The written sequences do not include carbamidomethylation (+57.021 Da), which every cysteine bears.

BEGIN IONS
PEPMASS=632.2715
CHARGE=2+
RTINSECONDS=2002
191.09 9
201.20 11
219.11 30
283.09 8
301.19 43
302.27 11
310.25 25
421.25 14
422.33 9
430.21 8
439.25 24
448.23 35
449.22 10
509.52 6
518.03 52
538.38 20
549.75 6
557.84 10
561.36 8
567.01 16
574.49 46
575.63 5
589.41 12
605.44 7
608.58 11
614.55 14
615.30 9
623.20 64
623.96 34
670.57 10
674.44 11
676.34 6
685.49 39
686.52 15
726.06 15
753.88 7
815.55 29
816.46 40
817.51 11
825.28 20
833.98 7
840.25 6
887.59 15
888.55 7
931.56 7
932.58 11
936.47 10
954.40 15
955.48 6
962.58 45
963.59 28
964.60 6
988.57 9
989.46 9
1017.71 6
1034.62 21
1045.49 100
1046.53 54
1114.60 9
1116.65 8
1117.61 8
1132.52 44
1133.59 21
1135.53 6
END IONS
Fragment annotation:
  310.25 y2
  439.25 y3
  538.38 y4
  685.49 y5
  816.46 y6
  931.56 y7
  988.57 y8
  1045.49 y9
  1132.52 y10
  567.01 y10++
  219.11 b2
  448.23 b5
  825.28 b8
  954.40 b9
  421.25 y3-H2O
  201.20 b2-H2O
  430.21 b5-H2O
  936.47 b9-H2O
  191.09 a2
  623.20 prec-H2O++
  449.22 b5 iso1
  686.52 y5 iso1
  817.51 y6 iso1
  955.48 b9 iso1
  1046.53 y9 iso1
  1133.59 y10 iso1
Sequences that fit:
#1 MSGGDMFVEYK (very strong)
Modifications: none
Formula: C55H82N12O18S2
Matched intensity: 54%
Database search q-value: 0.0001

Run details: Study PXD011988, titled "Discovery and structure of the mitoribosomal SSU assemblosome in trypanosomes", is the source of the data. The sample is from Trypanosoma brucei brucei TREU927. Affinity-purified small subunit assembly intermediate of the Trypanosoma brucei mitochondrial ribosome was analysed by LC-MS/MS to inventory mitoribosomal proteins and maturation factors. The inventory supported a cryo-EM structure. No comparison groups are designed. The sample: strain: TREU927; material: affinity-purified mitoribosomal small subunit assembly intermediate. Proteins were subjected to digestion with trypsin. MS/MS acquired on LTQ Orbitrap Elite. Fragment m/z values are accurate only to about 0.5.